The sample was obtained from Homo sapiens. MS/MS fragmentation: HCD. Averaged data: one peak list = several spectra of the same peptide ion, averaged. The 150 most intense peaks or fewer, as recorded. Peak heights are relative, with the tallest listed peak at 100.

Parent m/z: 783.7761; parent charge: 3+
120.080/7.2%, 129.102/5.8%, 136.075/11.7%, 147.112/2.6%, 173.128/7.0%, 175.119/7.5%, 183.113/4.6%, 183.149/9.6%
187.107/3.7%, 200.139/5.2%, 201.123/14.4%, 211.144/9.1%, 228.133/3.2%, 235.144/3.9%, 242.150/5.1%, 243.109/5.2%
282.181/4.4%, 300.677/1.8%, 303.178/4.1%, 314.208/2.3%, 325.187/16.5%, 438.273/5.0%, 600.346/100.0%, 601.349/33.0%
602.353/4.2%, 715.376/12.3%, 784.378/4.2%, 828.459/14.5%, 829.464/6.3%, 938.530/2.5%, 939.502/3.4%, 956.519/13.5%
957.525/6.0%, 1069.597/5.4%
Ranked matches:
* VTVNQSLLTPLNLQIDPSIQR, very likely
Mods: none
Molecular formula: C103H177N29O33
Calculated mass: 2348.3064 Da
Explained intensity: 83%
Backbone bonds with an ion: 7 of 20
Protein's organism: Homo sapiens
Residues the ladder does not order: V1-T2, V3-N12, L13-Q14, P17-I19
What each peak is: a2 = 173.128; y1 = 175.119; b2-18 = 183.113; PL-28 internal = 183.149; LN-28 internal = 200.139; b2 = 201.123; PL internal = 211.144; LN internal = 228.133; LQ internal = 242.150; NQ internal = 243.109; b3-18 = 282.181; y5(2+) = 300.677; y2 = 303.178; SLL internal = 314.208; PLN internal = 325.187; PLNL internal = 438.273; y5 = 600.346; y5 M+1 = 601.349; y5 M+2 = 602.353; y6 = 715.376; y7 = 828.459; y7 M+1 = 829.464; b9-18 = 938.530; b9-17 = 939.502; y9 = 1069.597